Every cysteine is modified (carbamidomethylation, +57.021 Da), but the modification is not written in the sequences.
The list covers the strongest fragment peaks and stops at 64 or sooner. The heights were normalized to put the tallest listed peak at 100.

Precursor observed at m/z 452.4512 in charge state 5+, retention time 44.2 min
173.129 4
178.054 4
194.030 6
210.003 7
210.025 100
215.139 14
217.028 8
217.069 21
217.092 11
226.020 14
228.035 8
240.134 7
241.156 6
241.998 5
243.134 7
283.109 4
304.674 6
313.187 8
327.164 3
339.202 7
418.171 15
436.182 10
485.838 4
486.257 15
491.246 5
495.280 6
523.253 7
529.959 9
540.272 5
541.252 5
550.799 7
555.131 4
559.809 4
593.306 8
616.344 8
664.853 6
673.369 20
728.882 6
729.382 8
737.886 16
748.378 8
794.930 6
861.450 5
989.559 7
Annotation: 491.246 is y4 | 748.378 is y6 | 989.559 is y8 | 495.280 is y8 2+ | 559.809 is y9 2+ | 616.344 is y10 2+ | 673.369 is y11 2+ | 737.886 is y12 2+ | 529.959 is y13 3+ | 550.799 is y9-H2O 2+ | 664.853 is y11-NH3 2+ | 728.882 is y12-H2O 2+ | 729.382 is y12-NH3 2+ | 240.134 is b2-NH3 | 339.202 is b3-NH3 | 540.272 is b5-H2O | 541.252 is b5-NH3
Best hit: QKVDSLLENLEKIEKEQSK
Conf.: fairly high
Explained intensity: 30% | Bonds covered: 8 of 18 | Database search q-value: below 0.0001

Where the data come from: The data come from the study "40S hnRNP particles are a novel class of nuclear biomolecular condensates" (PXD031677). Sample: Homo sapiens. Proteolysis was carried out with trypsin.